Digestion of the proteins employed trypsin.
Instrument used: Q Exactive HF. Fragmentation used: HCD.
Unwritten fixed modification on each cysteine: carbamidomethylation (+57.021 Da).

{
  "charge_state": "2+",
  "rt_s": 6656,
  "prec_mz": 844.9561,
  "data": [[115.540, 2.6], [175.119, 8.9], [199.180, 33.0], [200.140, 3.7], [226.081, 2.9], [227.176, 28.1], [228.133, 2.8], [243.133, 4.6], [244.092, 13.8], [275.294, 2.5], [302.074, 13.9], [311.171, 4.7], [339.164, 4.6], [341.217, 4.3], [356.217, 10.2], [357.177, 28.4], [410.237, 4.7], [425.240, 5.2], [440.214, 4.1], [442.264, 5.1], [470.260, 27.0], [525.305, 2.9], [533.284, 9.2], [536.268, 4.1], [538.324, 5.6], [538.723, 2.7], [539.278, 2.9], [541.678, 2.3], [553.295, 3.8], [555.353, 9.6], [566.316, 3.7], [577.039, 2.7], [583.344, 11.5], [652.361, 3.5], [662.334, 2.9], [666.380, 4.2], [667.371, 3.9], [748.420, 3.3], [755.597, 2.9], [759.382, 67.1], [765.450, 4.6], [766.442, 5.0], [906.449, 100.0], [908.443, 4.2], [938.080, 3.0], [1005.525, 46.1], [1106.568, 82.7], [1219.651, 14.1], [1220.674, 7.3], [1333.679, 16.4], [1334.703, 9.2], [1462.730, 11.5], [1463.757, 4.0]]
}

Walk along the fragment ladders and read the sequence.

The precursor m/z of 844.9561 at charge 2+ translates to a neutral mass of 1687.898 Da.

y ladder from the C-terminus, baseline water + proton = 19.018:
y1 175.119: +156.101 = R
y 533.284: +358.165 = a gap that this step does not resolve
y 662.334: +129.050 = E
y 759.382: +97.048 = P
y 906.449: +147.067 = F
y 1005.525: +99.076 = V
y 1106.568: +101.043 = T
y 1219.651: +113.083 = L/I
y 1333.679: +114.028 = N
y 1462.730: +129.051 = E
Remaining mass between the last y ion and MH+: 226.17 = tentatively L/I + L/I

Reading from the N-terminal end, the b series starts at a proton (1.007):
b2 227.176: +226.169 = tentatively L/I + L/I
b3 356.217: +129.041 = E
b4 470.260: +114.043 = N
b5 583.344: +113.084 = L/I

Putting the steps together: [gap 226.169]ENLTVFPE[gap 358.165]R. This is not a full sequence. Mass does not tell L from I, so L stands for either.

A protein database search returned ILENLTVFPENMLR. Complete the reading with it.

226.169 Da is IL, whose residues add up to 226.168.
358.165 Da is NML, whose residues add up to 358.167.
The peptide's calculated mass is 1687.897 Da.

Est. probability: 0.99
Labelled peaks: 175.119 = y1, 533.284 = y4, 662.334 = y5, 759.382 = y6, 906.449 = y7, 1005.525 = y8, 1106.568 = y9, 1219.651 = y10, 1333.679 = y11, 1462.730 = y12, 227.176 = b2, 356.217 = b3, 470.260 = b4, 583.344 = b5, 566.316 = b5-NH3, 666.380 = b6-H2O, 667.371 = b6-NH3, 765.450 = b7-H2O, 766.442 = b7-NH3, 199.180 = a2, 442.264 = a4, 555.353 = a5, 200.140 = NL-CO internal, 226.081 = EN-H2O internal, 228.133 = NL internal, 243.133 = LE internal, 244.092 = EN internal, 339.164 = LEN-H2O internal, 357.177 = LEN internal